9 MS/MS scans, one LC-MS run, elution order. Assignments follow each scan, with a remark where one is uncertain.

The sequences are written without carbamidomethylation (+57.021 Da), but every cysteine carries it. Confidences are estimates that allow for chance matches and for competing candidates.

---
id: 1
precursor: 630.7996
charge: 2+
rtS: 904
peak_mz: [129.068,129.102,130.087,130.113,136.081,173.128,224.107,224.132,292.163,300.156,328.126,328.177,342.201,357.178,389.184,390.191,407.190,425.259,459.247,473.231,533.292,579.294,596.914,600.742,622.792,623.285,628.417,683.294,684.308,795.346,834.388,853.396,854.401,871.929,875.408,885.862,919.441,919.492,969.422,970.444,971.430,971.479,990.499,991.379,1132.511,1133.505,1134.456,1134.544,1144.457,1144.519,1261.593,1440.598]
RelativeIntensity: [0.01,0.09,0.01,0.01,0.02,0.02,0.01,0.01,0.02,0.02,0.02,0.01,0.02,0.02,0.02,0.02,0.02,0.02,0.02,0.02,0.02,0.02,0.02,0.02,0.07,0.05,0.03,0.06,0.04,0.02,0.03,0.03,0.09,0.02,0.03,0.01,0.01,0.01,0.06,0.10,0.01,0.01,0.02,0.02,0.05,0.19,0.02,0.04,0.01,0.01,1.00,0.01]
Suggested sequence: KYDTTSM[Oxidation]RDK, 0.60
Observed mass: 1259.585 Da
Peak labels: {"y7+": 854.401, "y8+": 969.422, "b2+": 292.163, "b3+": 407.190, "y1-H2O+": 129.102, "y1-NH3+": 130.087, "b3-H2O+": 389.184}

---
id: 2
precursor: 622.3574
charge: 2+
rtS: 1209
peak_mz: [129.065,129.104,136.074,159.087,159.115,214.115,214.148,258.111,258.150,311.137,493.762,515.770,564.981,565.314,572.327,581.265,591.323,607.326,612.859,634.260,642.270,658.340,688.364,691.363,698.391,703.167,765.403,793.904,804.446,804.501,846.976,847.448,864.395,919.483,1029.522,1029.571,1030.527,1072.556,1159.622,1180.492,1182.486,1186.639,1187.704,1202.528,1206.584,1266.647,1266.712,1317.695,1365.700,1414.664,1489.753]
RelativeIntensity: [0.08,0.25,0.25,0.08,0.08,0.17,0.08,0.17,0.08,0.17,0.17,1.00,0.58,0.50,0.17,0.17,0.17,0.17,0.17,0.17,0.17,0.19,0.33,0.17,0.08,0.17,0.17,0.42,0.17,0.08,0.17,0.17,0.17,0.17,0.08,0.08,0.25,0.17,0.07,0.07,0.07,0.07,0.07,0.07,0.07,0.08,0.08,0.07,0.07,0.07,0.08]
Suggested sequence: none found
Observed mass: 1242.700 Da

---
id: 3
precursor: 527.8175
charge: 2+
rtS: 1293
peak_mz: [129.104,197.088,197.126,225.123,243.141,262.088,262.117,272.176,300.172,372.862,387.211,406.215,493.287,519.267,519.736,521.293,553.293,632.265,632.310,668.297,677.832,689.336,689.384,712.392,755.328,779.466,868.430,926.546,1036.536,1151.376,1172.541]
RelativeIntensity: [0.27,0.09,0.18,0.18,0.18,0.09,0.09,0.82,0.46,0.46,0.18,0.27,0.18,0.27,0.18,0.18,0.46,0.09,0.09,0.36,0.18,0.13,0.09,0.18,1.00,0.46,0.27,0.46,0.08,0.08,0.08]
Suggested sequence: KFLIFGTTK, 0.75
Observed mass: 1053.620 Da
Peak labels: {"y5+": 553.293, "y7+": 779.466, "y8+": 926.546, "y1-H2O+": 129.104}

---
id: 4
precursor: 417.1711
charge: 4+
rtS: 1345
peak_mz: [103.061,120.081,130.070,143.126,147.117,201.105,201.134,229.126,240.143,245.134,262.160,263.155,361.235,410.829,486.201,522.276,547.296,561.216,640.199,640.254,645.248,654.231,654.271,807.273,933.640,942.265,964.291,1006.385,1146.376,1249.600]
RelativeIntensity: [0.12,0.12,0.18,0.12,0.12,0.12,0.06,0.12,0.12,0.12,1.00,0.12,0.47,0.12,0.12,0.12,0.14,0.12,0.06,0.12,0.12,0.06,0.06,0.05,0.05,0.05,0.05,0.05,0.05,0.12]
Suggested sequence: unassigned
Observed mass: 1664.655 Da

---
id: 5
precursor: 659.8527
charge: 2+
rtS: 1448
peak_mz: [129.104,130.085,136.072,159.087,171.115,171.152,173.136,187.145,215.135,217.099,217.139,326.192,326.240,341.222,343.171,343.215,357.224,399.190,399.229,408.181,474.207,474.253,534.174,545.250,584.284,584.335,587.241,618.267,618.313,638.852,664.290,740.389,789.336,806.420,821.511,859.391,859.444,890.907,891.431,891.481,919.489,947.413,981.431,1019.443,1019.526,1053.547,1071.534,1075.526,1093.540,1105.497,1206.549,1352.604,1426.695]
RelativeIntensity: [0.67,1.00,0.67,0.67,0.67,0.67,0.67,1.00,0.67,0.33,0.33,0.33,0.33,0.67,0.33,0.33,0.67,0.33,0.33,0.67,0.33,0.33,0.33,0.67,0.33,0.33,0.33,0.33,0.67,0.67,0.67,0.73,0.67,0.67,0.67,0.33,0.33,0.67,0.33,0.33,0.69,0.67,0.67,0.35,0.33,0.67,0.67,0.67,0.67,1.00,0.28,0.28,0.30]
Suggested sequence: not identified
Observed mass: 1317.691 Da

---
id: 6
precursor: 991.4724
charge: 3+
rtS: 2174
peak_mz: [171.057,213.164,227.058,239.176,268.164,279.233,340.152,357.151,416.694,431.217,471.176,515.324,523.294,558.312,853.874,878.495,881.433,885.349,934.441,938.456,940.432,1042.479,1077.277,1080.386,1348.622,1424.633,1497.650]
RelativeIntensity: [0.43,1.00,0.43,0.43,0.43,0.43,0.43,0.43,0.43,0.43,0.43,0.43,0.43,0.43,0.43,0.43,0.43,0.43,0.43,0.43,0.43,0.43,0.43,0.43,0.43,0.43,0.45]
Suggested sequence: unidentified
Observed mass: 2971.395 Da

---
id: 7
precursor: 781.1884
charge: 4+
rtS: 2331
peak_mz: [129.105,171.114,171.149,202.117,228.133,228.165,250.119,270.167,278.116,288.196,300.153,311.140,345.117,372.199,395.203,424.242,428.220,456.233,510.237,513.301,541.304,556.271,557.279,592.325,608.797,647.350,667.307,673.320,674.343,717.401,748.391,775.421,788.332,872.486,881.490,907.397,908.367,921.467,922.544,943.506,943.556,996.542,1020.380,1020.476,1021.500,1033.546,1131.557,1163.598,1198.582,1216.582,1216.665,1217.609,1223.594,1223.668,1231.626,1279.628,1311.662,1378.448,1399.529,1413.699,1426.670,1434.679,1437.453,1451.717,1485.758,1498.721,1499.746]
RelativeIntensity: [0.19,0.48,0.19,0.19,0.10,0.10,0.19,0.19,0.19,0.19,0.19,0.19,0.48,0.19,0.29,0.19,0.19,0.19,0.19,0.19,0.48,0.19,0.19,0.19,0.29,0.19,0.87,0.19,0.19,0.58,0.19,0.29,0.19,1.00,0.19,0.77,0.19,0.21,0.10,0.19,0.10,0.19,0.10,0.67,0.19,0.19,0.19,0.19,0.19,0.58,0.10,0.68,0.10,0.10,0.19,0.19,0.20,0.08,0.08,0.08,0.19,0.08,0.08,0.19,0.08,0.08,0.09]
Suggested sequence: unknown
Observed mass: 3120.724 Da

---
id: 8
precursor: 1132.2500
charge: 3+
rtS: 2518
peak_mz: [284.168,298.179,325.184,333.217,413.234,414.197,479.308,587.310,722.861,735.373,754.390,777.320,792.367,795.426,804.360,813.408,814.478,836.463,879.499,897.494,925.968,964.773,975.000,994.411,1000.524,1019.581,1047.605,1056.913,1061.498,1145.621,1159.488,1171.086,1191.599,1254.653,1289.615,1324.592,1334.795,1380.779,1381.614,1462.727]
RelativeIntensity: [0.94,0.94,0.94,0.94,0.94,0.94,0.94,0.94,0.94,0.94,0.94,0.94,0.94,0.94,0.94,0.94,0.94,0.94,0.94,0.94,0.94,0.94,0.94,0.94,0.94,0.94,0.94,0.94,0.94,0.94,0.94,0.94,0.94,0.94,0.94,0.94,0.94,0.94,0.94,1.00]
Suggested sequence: not identified
Observed mass: 3393.728 Da

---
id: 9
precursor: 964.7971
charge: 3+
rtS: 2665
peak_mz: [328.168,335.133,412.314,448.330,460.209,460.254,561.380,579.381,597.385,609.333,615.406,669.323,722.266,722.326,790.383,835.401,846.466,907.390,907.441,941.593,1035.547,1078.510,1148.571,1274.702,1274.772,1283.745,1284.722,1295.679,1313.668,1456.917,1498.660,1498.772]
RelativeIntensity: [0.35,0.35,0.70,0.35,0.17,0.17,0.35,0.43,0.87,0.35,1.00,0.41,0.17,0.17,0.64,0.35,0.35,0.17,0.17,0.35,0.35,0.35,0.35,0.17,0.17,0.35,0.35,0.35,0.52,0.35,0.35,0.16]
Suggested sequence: HPDNIAAAMLGGFVGSYLNELSEEETK, 0.60
Observed mass: 2891.369 Da
Peak labels: {"y6+": 722.326, "y7+": 835.401, "y9+": 1078.510, "b8+": 790.383, "b12+": 1148.571, "y11-NH3++": 669.323}

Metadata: The sample: organism: Schwanniomyces etchellsii; strain: CECT 11406; material: yeast cells. Digestion protease: trypsin. Run on TripleTOF 6600+.